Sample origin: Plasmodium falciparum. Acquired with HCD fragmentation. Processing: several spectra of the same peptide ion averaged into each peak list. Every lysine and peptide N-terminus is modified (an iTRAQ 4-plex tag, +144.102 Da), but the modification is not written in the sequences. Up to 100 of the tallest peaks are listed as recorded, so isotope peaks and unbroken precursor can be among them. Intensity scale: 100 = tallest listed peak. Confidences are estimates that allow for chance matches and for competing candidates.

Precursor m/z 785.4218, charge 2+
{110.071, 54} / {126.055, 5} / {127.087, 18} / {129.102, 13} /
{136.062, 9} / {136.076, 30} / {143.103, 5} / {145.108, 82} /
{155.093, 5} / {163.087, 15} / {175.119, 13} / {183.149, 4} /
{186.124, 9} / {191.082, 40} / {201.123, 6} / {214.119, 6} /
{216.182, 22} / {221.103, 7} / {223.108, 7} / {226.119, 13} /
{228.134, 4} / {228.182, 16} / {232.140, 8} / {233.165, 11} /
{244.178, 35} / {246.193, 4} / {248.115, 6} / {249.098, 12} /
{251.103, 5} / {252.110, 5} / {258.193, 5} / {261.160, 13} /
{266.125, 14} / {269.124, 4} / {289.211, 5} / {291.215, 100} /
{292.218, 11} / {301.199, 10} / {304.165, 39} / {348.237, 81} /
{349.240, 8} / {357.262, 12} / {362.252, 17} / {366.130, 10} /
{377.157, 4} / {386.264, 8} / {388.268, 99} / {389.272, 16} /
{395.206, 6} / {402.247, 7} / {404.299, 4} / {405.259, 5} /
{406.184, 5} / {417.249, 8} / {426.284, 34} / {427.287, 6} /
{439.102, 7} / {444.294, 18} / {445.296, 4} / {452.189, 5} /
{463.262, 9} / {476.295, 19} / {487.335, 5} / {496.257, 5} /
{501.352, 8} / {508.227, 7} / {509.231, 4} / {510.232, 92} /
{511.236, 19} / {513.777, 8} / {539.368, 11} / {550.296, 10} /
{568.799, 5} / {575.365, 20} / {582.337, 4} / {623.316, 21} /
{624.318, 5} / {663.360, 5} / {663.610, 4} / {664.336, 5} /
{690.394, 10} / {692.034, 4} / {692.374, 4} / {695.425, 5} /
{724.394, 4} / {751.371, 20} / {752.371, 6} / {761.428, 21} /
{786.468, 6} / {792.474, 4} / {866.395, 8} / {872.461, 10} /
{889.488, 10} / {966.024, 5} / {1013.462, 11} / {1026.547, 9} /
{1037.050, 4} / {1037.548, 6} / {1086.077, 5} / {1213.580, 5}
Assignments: 291.22: y1; 348.24: y2; 463.26: y3; 550.30: y4; 664.34: y5; 751.37: y6; 866.40: y7; 1013.46: y8; 1213.58: y10; 244.18: b1; 357.26: b2; 444.29: b3; 426.28: b3-H2O; 539.37: b4-H2O; 216.18: a1; 145.11: tag ion; 292.22: y1 isotope; 349.24: y2 isotope; 427.29: b3-H2O isotope; 445.30: b3 isotope; 752.37: y6 isotope
Putative peptide: VISIFDSNSDGK (confidence 0.99)
Mods: only the fixed ones; Molecular formula: C63[13C]6H112N16[15N]2O23; Monoisotopic mass: 1568.8290 Da